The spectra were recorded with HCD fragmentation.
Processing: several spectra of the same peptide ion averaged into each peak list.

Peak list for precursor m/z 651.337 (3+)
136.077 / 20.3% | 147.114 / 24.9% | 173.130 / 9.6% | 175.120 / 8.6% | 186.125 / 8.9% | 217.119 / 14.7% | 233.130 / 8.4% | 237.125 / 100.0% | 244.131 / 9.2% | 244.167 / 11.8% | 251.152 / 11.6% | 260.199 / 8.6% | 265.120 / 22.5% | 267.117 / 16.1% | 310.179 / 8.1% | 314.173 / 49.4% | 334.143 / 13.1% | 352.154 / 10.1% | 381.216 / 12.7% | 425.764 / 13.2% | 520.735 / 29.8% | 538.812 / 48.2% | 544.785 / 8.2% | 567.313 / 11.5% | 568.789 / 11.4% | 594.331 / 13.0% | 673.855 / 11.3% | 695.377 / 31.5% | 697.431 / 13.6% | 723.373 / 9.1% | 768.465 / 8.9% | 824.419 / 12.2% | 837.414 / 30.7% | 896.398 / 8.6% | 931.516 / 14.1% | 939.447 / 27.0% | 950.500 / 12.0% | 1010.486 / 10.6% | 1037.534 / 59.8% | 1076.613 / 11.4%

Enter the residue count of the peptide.
The peptide has 20 residues.

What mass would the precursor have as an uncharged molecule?
1950.989 Da, where the mass equals 3 times (m/z − 1.00728).

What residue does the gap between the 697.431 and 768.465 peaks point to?
Difference 71.034, in line with alanine (A) (residue mass 71.037).

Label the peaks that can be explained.
136.077 imm. Y | 147.114 y1+ | 310.179 y2+ | 314.173 internal-ELA | 381.216 y3+ | 567.313 y5+ | 695.377 y7+ | 697.431 b7+ | 768.465 b8+ | 824.419 y8+ | 939.447 y9+ | 1010.486 y10+

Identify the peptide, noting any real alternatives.
LKELAAAASSADEGASVAYK (very strong, 99%)

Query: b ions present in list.
b7 and b8.

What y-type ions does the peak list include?
y1, y2, y3, y5, y7, y8, y9 and y10.

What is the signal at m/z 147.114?
The peak at m/z 147.114 is y1+: the last residue (K), charge 1+.